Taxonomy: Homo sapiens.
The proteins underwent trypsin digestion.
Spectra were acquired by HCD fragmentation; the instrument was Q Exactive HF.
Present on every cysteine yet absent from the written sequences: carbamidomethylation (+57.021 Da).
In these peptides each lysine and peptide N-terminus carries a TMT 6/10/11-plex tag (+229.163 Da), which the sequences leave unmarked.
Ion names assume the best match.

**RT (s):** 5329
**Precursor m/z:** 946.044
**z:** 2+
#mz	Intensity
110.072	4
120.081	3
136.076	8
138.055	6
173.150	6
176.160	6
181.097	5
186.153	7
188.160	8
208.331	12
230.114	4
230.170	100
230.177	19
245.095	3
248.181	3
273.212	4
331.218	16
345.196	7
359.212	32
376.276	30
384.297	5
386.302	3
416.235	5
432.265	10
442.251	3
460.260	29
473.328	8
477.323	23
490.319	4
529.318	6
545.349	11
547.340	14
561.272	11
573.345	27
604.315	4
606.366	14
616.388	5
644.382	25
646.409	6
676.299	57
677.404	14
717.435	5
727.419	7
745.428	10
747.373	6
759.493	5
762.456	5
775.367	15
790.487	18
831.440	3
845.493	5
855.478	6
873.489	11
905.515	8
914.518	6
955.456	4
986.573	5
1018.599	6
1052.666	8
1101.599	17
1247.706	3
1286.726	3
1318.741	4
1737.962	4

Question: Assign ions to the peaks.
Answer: 376.276 is y1 +K, 477.323 is y2 +T, 606.366 is y3 +E, 677.404 is y4 +A, 790.487 is y5 +L, 905.515 is y6 +D, 1018.599 is y7 +L, 1247.706 is y9 +TQ, 1318.741 is y10 +A, 359.212 is b1 +E, 460.260 is b2 +T, 573.345 is b3 +L, 644.382 is b4 +A, 745.428 is b5 +T, 873.489 is b6 +Q, 986.573 is b7 +L, 1101.599 is b8 +D, 442.251 is b2-H2O, 727.419 is b5-H2O, 855.478 is b6-H2O, 331.218 is a1, 432.265 is a2, 545.349 is a3, 616.388 is a4, 717.435 is a5, 845.493 is a6, 230.114 is TQ internal, 230.170 is cleaved tag

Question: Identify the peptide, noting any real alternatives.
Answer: ETLATQLDLAETK
Confidence: very strong, 99%